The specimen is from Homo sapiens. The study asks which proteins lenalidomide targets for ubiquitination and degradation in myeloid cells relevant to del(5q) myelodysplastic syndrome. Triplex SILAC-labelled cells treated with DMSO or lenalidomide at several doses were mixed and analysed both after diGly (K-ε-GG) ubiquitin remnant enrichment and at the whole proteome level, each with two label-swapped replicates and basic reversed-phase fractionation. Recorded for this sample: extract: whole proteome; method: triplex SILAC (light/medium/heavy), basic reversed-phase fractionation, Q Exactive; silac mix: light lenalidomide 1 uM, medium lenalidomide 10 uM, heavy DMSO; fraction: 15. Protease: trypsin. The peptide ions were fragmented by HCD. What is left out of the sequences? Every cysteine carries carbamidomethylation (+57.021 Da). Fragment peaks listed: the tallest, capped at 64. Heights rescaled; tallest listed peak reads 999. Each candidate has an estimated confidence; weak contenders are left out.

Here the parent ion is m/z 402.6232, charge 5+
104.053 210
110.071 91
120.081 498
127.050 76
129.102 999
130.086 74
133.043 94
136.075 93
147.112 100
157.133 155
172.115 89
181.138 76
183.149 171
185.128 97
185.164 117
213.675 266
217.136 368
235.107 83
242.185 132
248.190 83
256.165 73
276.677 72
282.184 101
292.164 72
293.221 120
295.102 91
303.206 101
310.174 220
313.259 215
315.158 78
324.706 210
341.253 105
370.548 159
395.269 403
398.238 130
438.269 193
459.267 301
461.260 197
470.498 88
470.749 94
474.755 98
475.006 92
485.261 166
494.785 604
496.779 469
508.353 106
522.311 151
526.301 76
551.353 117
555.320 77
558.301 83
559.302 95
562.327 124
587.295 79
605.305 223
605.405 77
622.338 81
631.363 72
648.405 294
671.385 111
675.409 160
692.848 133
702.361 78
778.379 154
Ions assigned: y1 +K = 147.11 | y2 +Y = 310.17 | y3 +K = 438.27 | y4 +I = 551.35 | y5 +P = 648.41 | y5(2+) = 324.71 | y6(2+) +F = 398.24 | y9(2+) +AKD = 555.32 | y9(3+) = 370.55 | y11(2+) +CD = 692.85 | y13(2+) +GN = 778.38 | b2 +IK = 242.19 | b3 +V = 341.25 | y1-18 = 129.10 | y1-17 = 130.09 | y2-18 = 292.16 | a3 = 313.26 | immonium F = 120.08 | immonium C(cam) = 133.04 | immonium Y = 136.08
Best hit: IKVIGNCDAKDFPIKYK (0.99)
Mods: only the fixed ones
Monoisotopic mass: 2008.0816 Da
Precursor mass error: -1.0 ppm
Bonds covered: 11 of 16
Organism: Homo sapiens
Neutral mass: 2008.080 Da
Order not fixed by the main ion series: I1-K2, G5-N6, C7-D8, A9-D11